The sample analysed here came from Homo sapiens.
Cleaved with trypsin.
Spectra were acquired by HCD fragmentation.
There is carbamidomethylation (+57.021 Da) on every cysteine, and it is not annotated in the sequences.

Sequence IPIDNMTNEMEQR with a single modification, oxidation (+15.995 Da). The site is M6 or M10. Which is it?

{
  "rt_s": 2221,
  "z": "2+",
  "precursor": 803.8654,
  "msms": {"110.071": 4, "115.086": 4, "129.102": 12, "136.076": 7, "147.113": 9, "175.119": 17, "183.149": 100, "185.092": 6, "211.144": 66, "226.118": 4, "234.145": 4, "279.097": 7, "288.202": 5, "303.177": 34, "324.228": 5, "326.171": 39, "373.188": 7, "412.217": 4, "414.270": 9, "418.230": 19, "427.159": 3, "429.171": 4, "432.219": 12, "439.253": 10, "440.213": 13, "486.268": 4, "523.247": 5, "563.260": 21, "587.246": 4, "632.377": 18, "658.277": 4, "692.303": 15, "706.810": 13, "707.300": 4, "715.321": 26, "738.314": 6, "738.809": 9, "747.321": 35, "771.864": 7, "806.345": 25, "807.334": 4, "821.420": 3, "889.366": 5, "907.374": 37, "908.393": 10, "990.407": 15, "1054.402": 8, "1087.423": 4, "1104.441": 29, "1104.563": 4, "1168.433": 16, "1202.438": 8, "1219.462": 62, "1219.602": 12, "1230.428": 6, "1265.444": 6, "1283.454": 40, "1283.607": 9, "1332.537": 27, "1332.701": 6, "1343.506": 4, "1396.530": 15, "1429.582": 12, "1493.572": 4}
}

ion(s): y(4) at 563.260, y(5) at 692.303 and y(6) at 806.345 | fits: M6 | does not fit: M10. It sits on M6: IPIDNM[Oxidation]TNEMEQR.

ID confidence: 0.99
Assignments:
183.15 → a(2)
211.14 → b(2)
326.17 → int PID
747.32 → y(12)^2+
303.18 → y(2)
715.32 → y(12)-CH4SO^2+
806.35 → y(6)
563.26 → y(4)
175.12 → y(1)
692.30 → y(5)
440.21 → int PIDN
432.22 → y(3)
439.25 → b(4)
738.81 → y(12)-NH3^2+
771.86 → parent-CH4SO^2+
738.31 → y(12)-H2O^2+
324.23 → b(3)
587.25 → int PIDNM[Oxidation]